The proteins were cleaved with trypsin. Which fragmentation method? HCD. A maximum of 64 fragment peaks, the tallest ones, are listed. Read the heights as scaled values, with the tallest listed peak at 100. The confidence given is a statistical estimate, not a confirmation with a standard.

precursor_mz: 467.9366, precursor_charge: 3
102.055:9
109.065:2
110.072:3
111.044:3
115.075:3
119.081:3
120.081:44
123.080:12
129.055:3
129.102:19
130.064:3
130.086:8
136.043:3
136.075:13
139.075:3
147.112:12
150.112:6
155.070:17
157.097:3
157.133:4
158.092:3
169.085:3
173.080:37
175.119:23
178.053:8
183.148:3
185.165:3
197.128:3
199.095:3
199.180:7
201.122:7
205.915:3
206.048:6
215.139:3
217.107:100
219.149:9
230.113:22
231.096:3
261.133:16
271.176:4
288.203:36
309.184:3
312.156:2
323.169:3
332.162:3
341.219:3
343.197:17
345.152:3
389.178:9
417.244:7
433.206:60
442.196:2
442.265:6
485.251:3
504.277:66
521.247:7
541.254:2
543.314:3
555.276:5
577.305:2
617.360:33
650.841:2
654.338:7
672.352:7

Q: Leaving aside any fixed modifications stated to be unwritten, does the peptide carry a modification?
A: Negative.

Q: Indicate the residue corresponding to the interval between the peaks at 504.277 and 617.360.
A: The separation is 113.083, consistent with leucine or isoleucine (L/I) at residue mass 113.084.

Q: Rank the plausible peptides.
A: TQIVTEIISEIR
Probability: 99%
Lower-ranked matches: none close

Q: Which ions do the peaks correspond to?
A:
mz,ion
175.119,y1
288.203,y2
417.244,y3
504.277,y4
617.360,y5
309.184,y5 2+
230.113,b2
343.197,b3
442.265,b4
543.314,b5
672.352,b6
158.092,y1-NH3
271.176,y2-NH3
654.338,b6-H2O
341.219,int QIV
102.055,imm(E)

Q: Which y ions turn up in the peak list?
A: y1, y2, y3, y4 and y5.